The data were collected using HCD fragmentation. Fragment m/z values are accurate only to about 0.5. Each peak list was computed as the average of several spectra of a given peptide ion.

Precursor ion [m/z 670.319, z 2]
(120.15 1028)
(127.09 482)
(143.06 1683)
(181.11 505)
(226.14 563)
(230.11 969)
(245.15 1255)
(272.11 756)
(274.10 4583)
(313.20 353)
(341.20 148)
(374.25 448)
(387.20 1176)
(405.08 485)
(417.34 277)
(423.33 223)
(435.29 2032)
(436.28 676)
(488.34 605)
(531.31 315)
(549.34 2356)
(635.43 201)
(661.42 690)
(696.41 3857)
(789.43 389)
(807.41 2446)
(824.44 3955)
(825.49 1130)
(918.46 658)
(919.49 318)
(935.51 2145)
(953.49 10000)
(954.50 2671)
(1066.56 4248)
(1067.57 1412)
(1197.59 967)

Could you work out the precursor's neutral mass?
Neutral mass: 1338.623 Da; formula: (m/z − 1.00728) × 2.

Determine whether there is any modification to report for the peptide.
Negative.

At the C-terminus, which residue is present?
Lysine (K).

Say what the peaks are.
{"y4": 435.29, "y5": 549.34, "y6": 696.41, "y7": 824.44, "y8": 953.49, "y9": 1066.56, "y10": 1197.59, "b2": 143.06, "b3": 274.10, "b4": 387.20, "y4-18": 417.34, "y5-18": 531.31, "y7-17": 807.41, "y8-18": 935.51, "a5": 488.34, "prec-18^2+": 661.42, "imm F": 120.15, "y4 isotope": 436.28, "y7 isotope": 825.49, "y8 isotope": 954.50, "y9 isotope": 1067.57}

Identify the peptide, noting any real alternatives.
AAMIEQFNSSNK
Match confidence: 0.99

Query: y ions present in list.
y4, y5, y6, y7, y8, y9 and y10.